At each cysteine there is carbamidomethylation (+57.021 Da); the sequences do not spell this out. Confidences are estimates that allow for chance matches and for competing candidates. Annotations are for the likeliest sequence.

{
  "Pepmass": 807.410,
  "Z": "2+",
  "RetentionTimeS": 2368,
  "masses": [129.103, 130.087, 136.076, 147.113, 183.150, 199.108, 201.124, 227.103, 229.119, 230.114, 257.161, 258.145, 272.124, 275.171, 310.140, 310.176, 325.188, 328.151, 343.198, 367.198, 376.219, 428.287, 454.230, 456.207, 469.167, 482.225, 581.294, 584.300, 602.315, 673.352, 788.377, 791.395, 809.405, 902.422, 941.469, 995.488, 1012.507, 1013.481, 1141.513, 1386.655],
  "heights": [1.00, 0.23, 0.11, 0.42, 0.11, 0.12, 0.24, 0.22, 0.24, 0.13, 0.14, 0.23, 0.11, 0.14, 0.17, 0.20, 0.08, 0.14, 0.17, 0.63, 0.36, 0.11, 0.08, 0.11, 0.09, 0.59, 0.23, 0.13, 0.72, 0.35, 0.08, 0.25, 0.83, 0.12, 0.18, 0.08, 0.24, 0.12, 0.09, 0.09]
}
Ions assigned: 147.113 = y1 +K | 275.171 = y2 +Q | 376.219 = y3 +T | 602.315 = y5 +PE | 673.352 = y6 +A | 788.377 = y7 +D | 902.422 = y8 +N | 1386.655 = y12 | 343.198 = b3 +KVD | 941.469 = b8 | 1012.507 = b9 +A | 129.103 = y1-H2O | 130.087 = y1-NH3 | 257.161 = y2-H2O | 258.145 = y2-NH3 | 584.300 = y5-H2O | 1141.513 = y10-NH3 | 325.188 = b3-H2O | 995.488 = b9-NH3 | 199.108 = int PE-CO | 201.124 = int DL-CO | 227.103 = int PE | 229.119 = int DL | 230.114 = int TQ | 310.140 = int PET-H2O | 328.151 = int PET | 456.207 = int PETQ
Possible sequences:
1. KVDLQQNDAPETQK	0.99
Matched intensity: 64%
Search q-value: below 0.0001
Protein match: DNA-directed RNA polymerase subunit beta (rpoB, Q932F8)
Location: 1166-1179
Observed mass: 1612.805 Da

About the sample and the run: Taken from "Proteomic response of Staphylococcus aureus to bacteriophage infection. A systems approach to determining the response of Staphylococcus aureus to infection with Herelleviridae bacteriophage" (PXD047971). Material from Staphylococcus aureus was analysed. Recorded for this sample: strain: SA191REV (sequence type 239); material: cells; medium: LB. Digest: trypsin. The instrument used was Q Exactive HF.